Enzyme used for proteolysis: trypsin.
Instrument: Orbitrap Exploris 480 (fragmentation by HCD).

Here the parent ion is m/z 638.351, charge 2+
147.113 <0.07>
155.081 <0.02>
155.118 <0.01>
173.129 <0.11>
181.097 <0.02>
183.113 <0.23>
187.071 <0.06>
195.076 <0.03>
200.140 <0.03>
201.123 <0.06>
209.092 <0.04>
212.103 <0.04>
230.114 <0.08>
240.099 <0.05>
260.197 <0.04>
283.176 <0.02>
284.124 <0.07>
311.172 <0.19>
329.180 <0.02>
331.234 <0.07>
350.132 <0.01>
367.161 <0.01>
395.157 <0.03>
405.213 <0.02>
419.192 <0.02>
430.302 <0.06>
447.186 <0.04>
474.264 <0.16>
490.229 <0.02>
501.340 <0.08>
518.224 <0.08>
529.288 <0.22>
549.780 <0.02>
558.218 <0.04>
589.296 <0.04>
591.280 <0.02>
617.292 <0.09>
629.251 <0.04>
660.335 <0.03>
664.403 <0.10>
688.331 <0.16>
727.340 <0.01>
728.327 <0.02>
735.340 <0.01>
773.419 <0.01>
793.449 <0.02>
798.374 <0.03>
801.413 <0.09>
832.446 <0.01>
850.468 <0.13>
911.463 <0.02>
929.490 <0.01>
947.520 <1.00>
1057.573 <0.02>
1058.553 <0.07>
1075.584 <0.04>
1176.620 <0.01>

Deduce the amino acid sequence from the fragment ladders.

Charge 2+ and m/z 638.351 put the neutral mass of the precursor at 1274.687 Da.

y series, read from the C-terminus, beginning at water plus a proton (19.018):
y1 147.113: +128.095 = K
y2 260.197: +113.084 = L/I
y3 331.234: +71.037 = A
y4 430.302: +99.068 = V
y5 501.340: +71.038 = A
y6 664.403: +163.063 = Y
y7 793.449: +129.046 = E
y8 850.468: +57.019 = G
y9 947.520: +97.052 = P
y10 1075.584: +128.064 = Q
y11 1176.620: +101.036 = T
Between the last y ion and the whole peptide (MH+): 99.07 = V

From the N-terminus, the b series, with one proton (1.007) as its origin:
b2 201.123: +200.116 = a gap consistent with L/I + S, or T + V
b3 329.180: +128.057 = Q

The peptide matched here is VTQPGEYAVAIK; its mass is calculated as 1274.687 Da. The masses do not tell L from I, so that choice is not read from the ladders.

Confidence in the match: 99%
Peaks accounted for: 147.113 is y1; 260.197 is y2; 331.234 is y3; 430.302 is y4; 501.340 is y5; 664.403 is y6; 793.449 is y7; 850.468 is y8; 947.520 is y9; 474.264 is y9^2+; 1075.584 is y10; 1176.620 is y11; 201.123 is b2; 329.180 is b3; 1057.573 is y10-18; 1058.553 is y10-17; 529.288 is y10-18^2+; 183.113 is b2-18; 311.172 is b3-18; 173.129 is a2; 155.081 is PG internal; 187.071 is GE internal; 212.103 is TQ-18 internal; 230.114 is TQ internal; 284.124 is PGE internal; 350.132 is GEY internal; 405.213 is YAVA internal; 447.186 is PGEY internal; 518.224 is PGEYA internal; 617.292 is PGEYAV internal